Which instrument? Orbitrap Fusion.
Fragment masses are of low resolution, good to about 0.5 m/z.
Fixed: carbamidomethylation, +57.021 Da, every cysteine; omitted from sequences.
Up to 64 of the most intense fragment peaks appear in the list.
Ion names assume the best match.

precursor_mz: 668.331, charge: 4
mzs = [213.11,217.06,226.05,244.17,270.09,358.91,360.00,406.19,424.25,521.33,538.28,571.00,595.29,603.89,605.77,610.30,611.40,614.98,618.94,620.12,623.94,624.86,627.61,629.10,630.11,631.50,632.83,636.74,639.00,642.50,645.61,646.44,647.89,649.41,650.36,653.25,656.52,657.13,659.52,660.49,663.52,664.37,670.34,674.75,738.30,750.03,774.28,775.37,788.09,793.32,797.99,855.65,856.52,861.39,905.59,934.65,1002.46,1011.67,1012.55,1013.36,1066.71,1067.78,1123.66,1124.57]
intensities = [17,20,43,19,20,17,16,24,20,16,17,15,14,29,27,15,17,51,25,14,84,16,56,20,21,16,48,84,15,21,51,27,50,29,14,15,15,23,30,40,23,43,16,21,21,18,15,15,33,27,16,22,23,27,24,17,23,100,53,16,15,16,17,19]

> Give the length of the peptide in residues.
Number of residues: 22.

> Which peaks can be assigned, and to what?
270.09 is y2, 406.19 is y3, 424.25 is b4, 521.33 is b5, 649.41 is b6, 650.36 is b6 13C, 664.37 is y5, 775.37 is y6-18, 788.09 is y12(2+), 793.32 is y6, 797.99 is b14-18(2+), 861.39 is b8, 905.59 is y14(2+), 1011.67 is y16(2+)

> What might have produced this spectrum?
K(+8)TDAPQPDVK(+8)EEEEEK(+8)EEEK(+8)DK(+8)
Conf.: 99%

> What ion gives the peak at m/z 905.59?
The identity of the m/z 905.59 peak is y14(2+): the last 14 residues (VKEEEEEKEEEKDK), charge 2+.

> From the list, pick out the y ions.
y2, y3, y5, y6, y12, y14 and y16.

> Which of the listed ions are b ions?
b4, b5, b6 and b8.